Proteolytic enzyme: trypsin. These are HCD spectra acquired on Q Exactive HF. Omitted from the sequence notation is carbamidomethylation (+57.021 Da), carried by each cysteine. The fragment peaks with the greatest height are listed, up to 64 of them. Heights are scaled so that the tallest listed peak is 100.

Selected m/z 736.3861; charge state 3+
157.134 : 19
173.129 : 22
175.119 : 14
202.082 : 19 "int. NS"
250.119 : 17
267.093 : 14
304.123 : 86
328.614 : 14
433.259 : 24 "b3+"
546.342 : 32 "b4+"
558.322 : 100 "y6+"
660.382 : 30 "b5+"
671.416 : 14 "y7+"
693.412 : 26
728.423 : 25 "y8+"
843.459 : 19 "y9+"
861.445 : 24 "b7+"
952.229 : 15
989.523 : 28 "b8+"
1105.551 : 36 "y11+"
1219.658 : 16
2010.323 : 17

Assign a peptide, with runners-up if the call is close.
RLYLNSNQLDFDGLPSGIGK (99%)

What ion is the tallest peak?
It is y6+ at m/z 558.322: the last 6 residues (PSGIGK), charge 1+.

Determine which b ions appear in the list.
b3, b4, b5, b7 and b8.

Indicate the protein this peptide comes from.
FLII actin remodeling protein (FLII, A0AAA9TV36), residues 284 to 303.